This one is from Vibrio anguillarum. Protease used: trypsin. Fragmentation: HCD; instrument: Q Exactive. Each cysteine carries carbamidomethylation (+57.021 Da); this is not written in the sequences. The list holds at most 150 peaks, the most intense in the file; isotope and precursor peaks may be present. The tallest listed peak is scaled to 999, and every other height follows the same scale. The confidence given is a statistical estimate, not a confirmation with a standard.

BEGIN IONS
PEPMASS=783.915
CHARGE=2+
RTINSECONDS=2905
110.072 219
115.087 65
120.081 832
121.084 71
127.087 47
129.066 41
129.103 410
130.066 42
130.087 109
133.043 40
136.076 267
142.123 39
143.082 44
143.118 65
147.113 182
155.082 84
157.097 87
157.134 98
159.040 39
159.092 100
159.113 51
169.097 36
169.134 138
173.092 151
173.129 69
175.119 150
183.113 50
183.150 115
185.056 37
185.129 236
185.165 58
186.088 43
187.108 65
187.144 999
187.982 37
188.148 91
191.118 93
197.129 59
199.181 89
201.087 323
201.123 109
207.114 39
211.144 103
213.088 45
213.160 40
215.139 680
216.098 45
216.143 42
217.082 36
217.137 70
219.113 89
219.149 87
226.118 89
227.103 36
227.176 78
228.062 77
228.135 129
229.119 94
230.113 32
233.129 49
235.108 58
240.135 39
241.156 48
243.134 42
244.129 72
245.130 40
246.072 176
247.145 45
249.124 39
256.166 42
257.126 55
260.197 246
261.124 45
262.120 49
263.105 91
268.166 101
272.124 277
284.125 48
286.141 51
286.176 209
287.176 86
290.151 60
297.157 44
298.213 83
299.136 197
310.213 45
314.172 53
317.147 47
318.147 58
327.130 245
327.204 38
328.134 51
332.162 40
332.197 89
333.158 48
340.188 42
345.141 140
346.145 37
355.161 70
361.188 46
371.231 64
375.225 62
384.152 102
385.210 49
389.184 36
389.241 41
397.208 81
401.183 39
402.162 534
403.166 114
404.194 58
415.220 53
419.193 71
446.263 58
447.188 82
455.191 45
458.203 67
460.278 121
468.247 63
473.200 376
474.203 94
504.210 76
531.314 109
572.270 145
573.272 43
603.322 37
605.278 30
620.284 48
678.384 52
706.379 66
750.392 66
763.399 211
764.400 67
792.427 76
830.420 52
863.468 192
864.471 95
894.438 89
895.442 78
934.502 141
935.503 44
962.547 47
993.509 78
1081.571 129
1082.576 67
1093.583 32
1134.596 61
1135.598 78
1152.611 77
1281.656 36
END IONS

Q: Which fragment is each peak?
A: y1 147.113; y2 260.197; y3 389.241; y4 460.278; y5 531.314; y6 678.384; y7 792.427; y8 863.468; y9 934.502; y10 1081.571; y11 1152.611; y12 1281.656; b2 215.139; b3 286.176; b4 415.220; y1-H2O 129.103; y1-NH3 130.087; y3-H2O 371.231; y11-H2O 1134.596; b2-H2O 197.129; b3-H2O 268.166; b4-H2O 397.208; b5-H2O 468.247; a2 187.144; internal AAN 257.126; internal AEA 272.124; internal AFA 290.151; internal LAE 314.172; internal ANF 333.158; internal AFAA 361.188; internal LAEA 385.210; internal FAAN 404.194; internal AEAF 419.193; imm. F 120.081; imm. F M+1 121.084; a2 M+1 188.148; b2 M+1 216.143; y8 M+1 864.471; y9 M+1 935.503; y10 M+1 1082.576; y11-H2O M+1 1135.598

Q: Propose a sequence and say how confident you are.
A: TLAEAFAANFAAELK
Chance of being right: 0.99

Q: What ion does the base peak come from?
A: The annotation at m/z 187.144 is a2, which stands for the first 2 residues (TL), charge 1+, minus CO.

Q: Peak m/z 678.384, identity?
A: That's y6 at m/z 678.384, in other words the last 6 residues (FAAELK), charge 1+.